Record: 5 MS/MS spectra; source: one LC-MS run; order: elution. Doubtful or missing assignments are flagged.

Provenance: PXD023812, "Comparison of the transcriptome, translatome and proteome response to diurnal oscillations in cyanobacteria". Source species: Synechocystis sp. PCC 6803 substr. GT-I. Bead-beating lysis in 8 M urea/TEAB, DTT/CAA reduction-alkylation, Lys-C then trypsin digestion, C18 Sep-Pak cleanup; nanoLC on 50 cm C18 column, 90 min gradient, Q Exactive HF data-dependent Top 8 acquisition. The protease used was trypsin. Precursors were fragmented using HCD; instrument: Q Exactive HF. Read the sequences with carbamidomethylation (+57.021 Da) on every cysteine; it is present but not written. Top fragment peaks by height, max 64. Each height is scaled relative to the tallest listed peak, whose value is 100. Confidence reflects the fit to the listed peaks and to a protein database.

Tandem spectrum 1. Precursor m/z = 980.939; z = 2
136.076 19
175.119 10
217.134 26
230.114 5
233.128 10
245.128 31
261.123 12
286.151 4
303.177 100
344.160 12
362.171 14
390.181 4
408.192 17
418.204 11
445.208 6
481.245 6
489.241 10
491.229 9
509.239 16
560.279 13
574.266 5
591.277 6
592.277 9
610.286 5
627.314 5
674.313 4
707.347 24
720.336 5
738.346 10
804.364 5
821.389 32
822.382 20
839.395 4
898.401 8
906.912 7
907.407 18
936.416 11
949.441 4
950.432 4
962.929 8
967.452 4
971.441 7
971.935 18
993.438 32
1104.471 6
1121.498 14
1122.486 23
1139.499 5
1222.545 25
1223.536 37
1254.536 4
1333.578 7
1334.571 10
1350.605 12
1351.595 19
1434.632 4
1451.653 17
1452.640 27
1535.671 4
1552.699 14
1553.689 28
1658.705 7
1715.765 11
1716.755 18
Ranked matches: {"FPYTTQTQ[Deamidated]GN[Deamidated]NFAADQR": 0.45, "FPYTTQTQGNN[Deamidated]FAADQR picked at isotope +1": 0.35, "FPYTTQTQ[Deamidated]GNN[Deamidated]FAADQR": 0.15}
Peak labels under the best match: {"immonium Y": 136.076, "y1": 175.119, "a2": 217.134, "int(TQ)": 230.114, "int(PY-28)": 233.128, "b2": 245.128, "int(PY)": 261.123, "y2-17": 286.151, "y2": 303.177, "int(PYT-18)": 344.160, "int(PYT)": 362.171, "b3-18": 390.181, "b3": 408.192, "y3": 418.204, "a4": 481.245, "y4": 489.241, "b4-18": 491.229, "b4": 509.239, "y5": 560.279, "int(PYTTQ)": 591.277, "b5-18": 592.277, "b5": 610.286, "y6": 707.347, "b6-18": 720.336, "b6": 738.346, "y7-17": 804.364, "y7": 821.389, "b7": 839.395, "y16-18(2+)": 898.401, "y16(2+)": 907.407, "y8": 936.416, "b8-18": 950.432, "parent-18(2+)": 971.935, "y9": 993.438, "y10-18": 1104.471, "y10": 1122.486, "y11": 1223.536, "b11": 1254.536, "y12-18": 1333.578, "y12-17": 1334.571, "y12": 1351.595, "y13-18": 1434.632, "y13": 1452.640, "y14-18": 1535.671, "y14": 1553.689, "b15": 1658.705, "y15": 1716.755}

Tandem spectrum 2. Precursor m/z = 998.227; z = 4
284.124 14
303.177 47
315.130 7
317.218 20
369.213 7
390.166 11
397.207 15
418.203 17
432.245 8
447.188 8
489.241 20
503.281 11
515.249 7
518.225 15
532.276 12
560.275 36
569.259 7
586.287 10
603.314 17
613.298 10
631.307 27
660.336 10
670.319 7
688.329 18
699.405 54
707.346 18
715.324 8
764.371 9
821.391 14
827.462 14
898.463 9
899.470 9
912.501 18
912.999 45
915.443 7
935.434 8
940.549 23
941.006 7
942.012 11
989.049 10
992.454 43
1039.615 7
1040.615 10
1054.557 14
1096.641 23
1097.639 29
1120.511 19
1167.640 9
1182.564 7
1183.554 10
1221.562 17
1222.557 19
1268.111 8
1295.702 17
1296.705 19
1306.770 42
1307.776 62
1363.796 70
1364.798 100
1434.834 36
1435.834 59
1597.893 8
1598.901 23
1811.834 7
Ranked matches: {"ALTDNAQ[Deamidated]SLVN[Deamidated]GAAQAVYNKFPYTTQTQGNNFAADQR": 0.70, "ALTDN[Deamidated]AQSLVN[Deamidated]GAAQAVYNKFPYTTQTQGNNFAADQR": 0.10, "other": 0.20}
Peak labels under the best match: {"y2": 303.177, "int(NAQ[Deamidated])": 315.130, "y3": 418.203, "y4": 489.241, "b5": 515.249, "y5": 560.275, "b6-17": 569.259, "b6": 586.287, "y6": 707.346, "b7": 715.324, "y7": 821.391, "b9": 915.443, "y8": 935.434, "y9": 992.454, "y10": 1120.511, "y20(2+)": 1182.564, "y11": 1221.562, "y11 isotope": 1222.557, "y16": 1811.834}

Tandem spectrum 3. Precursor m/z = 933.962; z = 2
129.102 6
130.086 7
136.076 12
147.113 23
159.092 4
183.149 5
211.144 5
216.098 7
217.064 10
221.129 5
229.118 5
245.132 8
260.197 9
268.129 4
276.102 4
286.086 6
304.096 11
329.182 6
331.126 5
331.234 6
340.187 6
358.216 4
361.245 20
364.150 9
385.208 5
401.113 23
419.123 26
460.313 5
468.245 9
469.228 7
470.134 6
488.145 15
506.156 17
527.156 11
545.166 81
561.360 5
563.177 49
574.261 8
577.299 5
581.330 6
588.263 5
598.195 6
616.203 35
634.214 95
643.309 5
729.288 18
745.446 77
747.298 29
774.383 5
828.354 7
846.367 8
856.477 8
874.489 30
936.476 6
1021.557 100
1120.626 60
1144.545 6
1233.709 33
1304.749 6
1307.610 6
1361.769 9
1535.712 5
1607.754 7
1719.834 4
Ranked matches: {"[Formyl]-MGSDSGALVFEPSTVTIK": 0.65, "MGS[Formyl]DSGALVFEPSTVTIK": 0.10, "other": 0.25}
Peak labels under the best match: {"y1-18": 129.102, "y1-17": 130.086, "y1": 147.113, "int(SGA)": 216.098, "b2": 217.064, "y2": 260.197, "a3": 276.102, "b3-18": 286.086, "b3": 304.096, "int(SGAL)": 329.182, "int(DSGA)": 331.126, "y3": 361.245, "int(PSTV)": 385.208, "b4-18": 401.113, "b4": 419.123, "y4": 460.313, "b5-18": 488.145, "b5": 506.156, "b6-18": 545.166, "y5": 561.360, "b6": 563.177, "b7-18": 616.203, "b7": 634.214, "b8-18": 729.288, "y7": 745.446, "b8": 747.298, "b9-18": 828.354, "b9": 846.367, "y8-18": 856.477, "y8": 874.489, "y9": 1021.557, "y10": 1120.626, "y11": 1233.709, "y12": 1304.749, "y13": 1361.769}

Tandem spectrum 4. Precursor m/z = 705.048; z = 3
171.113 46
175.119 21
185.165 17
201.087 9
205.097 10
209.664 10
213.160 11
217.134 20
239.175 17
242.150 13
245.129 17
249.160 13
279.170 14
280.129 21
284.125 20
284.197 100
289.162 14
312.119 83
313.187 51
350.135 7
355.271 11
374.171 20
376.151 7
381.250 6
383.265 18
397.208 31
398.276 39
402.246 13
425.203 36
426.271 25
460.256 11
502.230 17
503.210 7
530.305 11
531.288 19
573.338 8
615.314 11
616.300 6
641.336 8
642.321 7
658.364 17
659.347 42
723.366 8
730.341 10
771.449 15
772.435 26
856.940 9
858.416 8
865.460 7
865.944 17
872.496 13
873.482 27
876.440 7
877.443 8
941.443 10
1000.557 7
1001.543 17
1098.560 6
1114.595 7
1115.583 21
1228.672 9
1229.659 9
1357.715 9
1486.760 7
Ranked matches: {"AVIVPFEQ[Deamidated]LNQTLQQ[Deamidated]INR": 0.65, "AVIVPFEQ[Deamidated]LNQTLQ[Deamidated]QINR": 0.20, "AVIVPFEQ[Deamidated]LN[Deamidated]QTLQQINR": 0.05}
Peak labels under the best match: {"b2": 171.113, "y1": 175.119, "b3": 284.197, "y2": 289.162, "a4": 355.271, "int(PFE)": 374.171, "b4": 383.265, "y3": 402.246, "y4": 531.288, "int(PFEQ[Deamidated]L)": 616.300, "y5-17": 642.321, "y5": 659.347, "int(PFEQ[Deamidated]LN)": 730.341, "y6": 772.435, "y14-18(2+)": 856.940, "y14(2+)": 865.944, "y7": 873.482, "y8": 1001.543, "y9-17": 1098.560, "y9": 1115.583, "y10": 1228.672, "y11": 1357.715, "y12": 1486.760}

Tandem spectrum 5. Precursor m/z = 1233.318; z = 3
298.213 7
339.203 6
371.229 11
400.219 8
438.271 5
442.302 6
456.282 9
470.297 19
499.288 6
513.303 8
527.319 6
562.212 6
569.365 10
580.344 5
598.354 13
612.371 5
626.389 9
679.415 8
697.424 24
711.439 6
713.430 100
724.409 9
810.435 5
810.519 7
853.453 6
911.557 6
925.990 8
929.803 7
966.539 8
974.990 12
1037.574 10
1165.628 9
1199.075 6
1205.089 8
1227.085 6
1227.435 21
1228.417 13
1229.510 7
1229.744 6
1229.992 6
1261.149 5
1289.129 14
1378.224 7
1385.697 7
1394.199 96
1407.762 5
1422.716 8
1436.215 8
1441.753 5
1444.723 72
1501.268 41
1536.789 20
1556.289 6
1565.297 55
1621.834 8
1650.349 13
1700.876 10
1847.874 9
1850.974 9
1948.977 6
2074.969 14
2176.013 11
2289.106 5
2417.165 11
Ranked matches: {"VVVTGLGAITPIGNTLQDYWQGLMEGRN[Deamidated]GIGPITR": 0.85, "other": 0.15}
PTMs: deamidation on N28
Calculated mass: 3696.9298 Da
Peak labels: {"b3": 298.213, "int(VTGL)": 371.229, "b5-18": 438.271, "b5": 456.282, "b6": 569.365, "b7": 626.389, "b8-18": 679.415, "b8": 697.424, "y7": 713.430, "b10": 911.557, "y9-18": 966.539, "y17(2+)": 974.990, "y23(2+)": 1289.129, "y25-17(2+)": 1385.697, "y25(2+)": 1394.199, "y26-17(2+)": 1436.215, "y26(2+)": 1444.723, "y27(2+)": 1501.268, "y28(2+)": 1536.789, "y29-18(2+)": 1556.289, "y29(2+)": 1565.297, "y30(2+)": 1621.834, "y31(2+)": 1650.349, "y32(2+)": 1700.876, "y17": 1948.977}